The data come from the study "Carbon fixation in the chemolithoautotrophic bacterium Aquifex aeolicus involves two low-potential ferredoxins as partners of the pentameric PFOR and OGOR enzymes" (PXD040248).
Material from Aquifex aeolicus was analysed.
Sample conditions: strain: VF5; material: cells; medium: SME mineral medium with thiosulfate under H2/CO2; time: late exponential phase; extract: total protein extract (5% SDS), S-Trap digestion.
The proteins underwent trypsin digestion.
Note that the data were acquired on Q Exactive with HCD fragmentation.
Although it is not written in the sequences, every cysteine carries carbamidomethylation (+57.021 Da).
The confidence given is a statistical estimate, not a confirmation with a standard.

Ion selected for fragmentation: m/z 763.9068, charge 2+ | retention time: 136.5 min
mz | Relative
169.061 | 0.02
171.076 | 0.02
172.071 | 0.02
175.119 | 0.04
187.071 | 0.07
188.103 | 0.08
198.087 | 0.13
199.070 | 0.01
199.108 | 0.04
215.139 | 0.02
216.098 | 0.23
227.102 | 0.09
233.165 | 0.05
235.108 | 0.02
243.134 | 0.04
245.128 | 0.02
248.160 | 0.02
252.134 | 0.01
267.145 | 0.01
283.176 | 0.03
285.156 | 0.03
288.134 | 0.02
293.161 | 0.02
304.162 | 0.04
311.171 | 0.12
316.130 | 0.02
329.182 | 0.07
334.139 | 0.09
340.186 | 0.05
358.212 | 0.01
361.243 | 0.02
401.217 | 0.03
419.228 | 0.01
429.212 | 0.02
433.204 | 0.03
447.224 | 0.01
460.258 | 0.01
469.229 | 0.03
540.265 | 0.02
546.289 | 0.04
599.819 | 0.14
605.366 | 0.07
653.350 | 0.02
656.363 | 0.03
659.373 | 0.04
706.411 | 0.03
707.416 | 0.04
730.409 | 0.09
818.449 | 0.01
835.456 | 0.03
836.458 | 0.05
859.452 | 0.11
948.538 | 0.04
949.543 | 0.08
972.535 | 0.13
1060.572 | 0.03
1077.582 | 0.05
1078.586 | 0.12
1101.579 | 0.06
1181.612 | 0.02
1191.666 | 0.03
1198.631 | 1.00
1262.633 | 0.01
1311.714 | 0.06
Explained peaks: y1 = 175.119, y2 = 304.162, y3 = 433.204, y4 = 546.289, y5 = 659.373, y6 = 730.409, y7 = 859.452, y8 = 972.535, y9 = 1101.579, y10 = 1198.631, y10 2+ = 599.819, y11 = 1311.714, y11 2+ = 656.363, b2 = 216.098, b3 = 329.182, y10-NH3 = 1181.612, b2-H2O = 198.087, b2-NH3 = 199.070, b3-H2O = 311.171, b10-NH3 = 1077.582, a2 = 188.103, int PE-CO = 199.108, int TL = 215.139, int PE = 227.102, int EL = 243.134, int LPE = 340.186, int PELE = 469.229, int PELEA = 540.265, int PELEAL = 653.350
What it could be:
1. NTLPELEALLEER	0.99
Mods: none
Elemental formula: C66H111N17O24
Theoretical neutral mass: 1525.7988 Da
Mass error: +0.2 ppm
Protein match: Small ribosomal subunit protein uS19 (rpsS, O66435)
Precursor neutral mass: 1525.799 Da
Order not shown by the fragments: N1-T2